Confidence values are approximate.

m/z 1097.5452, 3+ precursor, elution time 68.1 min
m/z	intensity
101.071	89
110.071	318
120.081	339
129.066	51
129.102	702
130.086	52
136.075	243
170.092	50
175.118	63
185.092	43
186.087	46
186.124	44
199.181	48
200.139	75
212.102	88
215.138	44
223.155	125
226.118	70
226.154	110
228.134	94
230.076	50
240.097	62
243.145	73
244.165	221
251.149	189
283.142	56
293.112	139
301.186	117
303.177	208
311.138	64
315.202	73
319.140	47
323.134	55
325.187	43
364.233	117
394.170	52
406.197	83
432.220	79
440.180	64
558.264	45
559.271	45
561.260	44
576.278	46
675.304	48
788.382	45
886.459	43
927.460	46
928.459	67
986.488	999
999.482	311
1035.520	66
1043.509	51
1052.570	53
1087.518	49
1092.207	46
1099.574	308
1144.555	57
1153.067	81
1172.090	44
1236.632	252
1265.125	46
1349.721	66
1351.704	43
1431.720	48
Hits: {"ADNKFN(deam)KEQQNAFYEILHLPNLTEEQR": "40%", "ADNKFNKEQQNAFYEILHLPNLTEEQR as its M+1 isotope": "25%", "ADNKFNKEQQN(deam)AFYEILHLPNLTEEQR": "10%"}
Fragment ions for the leading candidate:
- Imm-Q, 101.071
- Imm-H, 110.071
- Imm-F, 120.081
- Imm-Y, 136.075
- y1, 175.118
- int NA, 186.087
- int NL-CO, 200.139
- int PN, 212.102
- int LT, 215.138
- int LH-CO, 223.155
- int NL, 228.134
- int DN, 230.076
- int NK, 243.145
- int LH, 251.149
- int FY-CO, 283.142
- int YE, 293.112
- y2, 303.177
- int FY, 311.138
- int LPN, 325.187
- int ILH, 364.233
- int YEI, 406.197
- y3, 432.220
- int FYE, 440.180
- b5-H2O, 558.264
- y4, 561.260
- b5, 576.278
- y8, 986.488
- y17-NH3 2+, 1035.520
- b18-H2O 2+, 1087.518
- y9, 1099.574
- b19-NH3 2+, 1144.555
- b19 2+, 1153.067
- y19 2+, 1172.090
- y10, 1236.632
- y11, 1349.721

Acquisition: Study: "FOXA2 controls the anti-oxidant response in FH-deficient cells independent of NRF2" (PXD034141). Species sampled: Mus musculus. Sample conditions: strain: Fh1-/- clone 1 cell line; material: cells; genotype: Fh1 knockout; treatment: normal IgG pull-down; time: 48 hours culture; extract: RIME immunoprecipitation, on-bead tryptic digest. For digestion, trypsin was used. Which instrument and fragmentation? Q Exactive HF and HCD.